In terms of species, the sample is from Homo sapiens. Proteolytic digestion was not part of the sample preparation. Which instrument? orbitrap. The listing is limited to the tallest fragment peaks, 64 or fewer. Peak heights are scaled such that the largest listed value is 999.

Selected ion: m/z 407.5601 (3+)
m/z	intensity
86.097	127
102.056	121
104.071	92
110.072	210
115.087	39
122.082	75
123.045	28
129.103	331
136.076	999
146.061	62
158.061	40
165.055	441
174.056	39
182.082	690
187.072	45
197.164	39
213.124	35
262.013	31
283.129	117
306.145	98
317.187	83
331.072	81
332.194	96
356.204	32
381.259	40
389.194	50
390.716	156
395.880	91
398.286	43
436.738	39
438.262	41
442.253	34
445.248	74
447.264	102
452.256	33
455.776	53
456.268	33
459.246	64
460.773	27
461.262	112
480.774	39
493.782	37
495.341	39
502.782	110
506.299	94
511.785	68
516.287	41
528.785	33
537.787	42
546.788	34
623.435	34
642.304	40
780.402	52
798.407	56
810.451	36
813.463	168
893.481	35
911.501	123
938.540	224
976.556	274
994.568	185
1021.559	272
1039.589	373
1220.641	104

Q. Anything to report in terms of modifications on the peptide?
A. Nope.

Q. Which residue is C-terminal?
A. Tyrosine, Y.

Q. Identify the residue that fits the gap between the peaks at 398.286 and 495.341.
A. gap=97.055; residue=proline (P); residue mass=97.053

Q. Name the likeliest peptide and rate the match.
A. KLRPKEGETY (confidence 99%)

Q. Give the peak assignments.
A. 86.10 imm L/I | 102.06 imm E | 136.08 imm Y | 182.08 y1 | 187.07 internal EG | 283.13 y2 | 381.26 b3-NH3 | 398.29 b3 | 460.77 b8-H2O++ | 461.26 b8-NH3++ | 495.34 b4 | 511.79 b9-NH3++ | 537.79 y9-H2O++ | 546.79 y9++ | 623.44 b5 | 938.54 b8 | 1039.59 b9

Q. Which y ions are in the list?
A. y1, y2 and y9.

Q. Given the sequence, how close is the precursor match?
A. We calculate m/z 407.5593, so the error is +1.9 ppm.

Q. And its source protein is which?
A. UDP-glucose:glycoprotein glucosyltransferase 1 (UGGT1, Q9NYU2), residues 977 to 986.